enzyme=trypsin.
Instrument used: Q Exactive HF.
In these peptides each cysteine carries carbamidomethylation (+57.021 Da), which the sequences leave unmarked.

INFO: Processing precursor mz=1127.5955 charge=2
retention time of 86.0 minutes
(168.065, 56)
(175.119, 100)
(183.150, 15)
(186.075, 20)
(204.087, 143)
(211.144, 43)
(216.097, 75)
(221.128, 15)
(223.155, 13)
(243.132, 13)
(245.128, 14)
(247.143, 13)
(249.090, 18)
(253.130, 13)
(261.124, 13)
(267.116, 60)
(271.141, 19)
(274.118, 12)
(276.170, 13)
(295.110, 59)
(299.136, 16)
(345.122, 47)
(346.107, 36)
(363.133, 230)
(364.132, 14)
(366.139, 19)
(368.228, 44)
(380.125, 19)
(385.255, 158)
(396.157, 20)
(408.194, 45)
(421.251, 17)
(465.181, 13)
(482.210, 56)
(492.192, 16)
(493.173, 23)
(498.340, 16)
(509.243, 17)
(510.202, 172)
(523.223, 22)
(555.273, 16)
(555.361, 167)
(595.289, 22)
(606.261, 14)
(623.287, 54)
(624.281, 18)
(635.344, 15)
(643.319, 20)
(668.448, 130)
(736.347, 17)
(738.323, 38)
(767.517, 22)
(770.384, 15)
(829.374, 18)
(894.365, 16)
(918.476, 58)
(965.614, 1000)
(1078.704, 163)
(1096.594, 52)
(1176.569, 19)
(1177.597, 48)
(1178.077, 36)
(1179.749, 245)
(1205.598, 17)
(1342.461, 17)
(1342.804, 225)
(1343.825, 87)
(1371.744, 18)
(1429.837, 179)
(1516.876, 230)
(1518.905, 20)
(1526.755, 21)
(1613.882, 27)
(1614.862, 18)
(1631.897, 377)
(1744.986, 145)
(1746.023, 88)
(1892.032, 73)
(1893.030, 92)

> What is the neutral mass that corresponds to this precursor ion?
2253.176 Da, which is the difference m/z − 1.00728 multiplied by 2.

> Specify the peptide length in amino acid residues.
It has 20 residues.

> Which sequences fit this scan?
NTM[Oxidation]FIDSSYTIPTVIGLPLR
Probability: 0.99

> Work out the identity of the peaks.
175.119 y1; 183.150 int(IP-CO); 211.144 int(IP); 216.097 b2; 249.090 int(TM[Oxidation]); 267.116 int(M[Oxidation]F-CO); 295.110 int(M[Oxidation]F); 299.136 b3-CH4SO; 345.122 b3-H2O; 346.107 b3-NH3; 363.133 b3; 368.228 y3-NH3; 385.255 y3; 396.157 int(TM[Oxidation]F); 408.194 int(M[Oxidation]FI); 482.210 a4; 492.192 b4-H2O; 493.173 b4-NH3; 498.340 y4; 509.243 int(TM[Oxidation]FI); 510.202 b4; 523.223 int(M[Oxidation]FID); 555.361 y5; 595.289 a5; 606.261 b5-NH3; 623.287 b5; 668.448 y6; 738.323 b6; 767.517 y7; 894.365 b8-H2O; 965.614 y9; 1078.704 y10; 1179.749 y11; 1342.804 y12; 1429.837 y13; 1516.876 y14; 1613.882 y15-H2O; 1614.862 y15-NH3; 1631.897 y15; 1744.986 y16; 1892.032 y17; 1893.030 y17 isotope

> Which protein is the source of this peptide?
Vitellinogen open beta-sheet domain-containing protein (DPMN_105046, A0A9D4HE49), residues 48 to 67.

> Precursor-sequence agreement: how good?
Calculation gives m/z 1127.5930, hence an error of +2.2 ppm.

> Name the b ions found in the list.
b2, b3, b4, b5 and b6.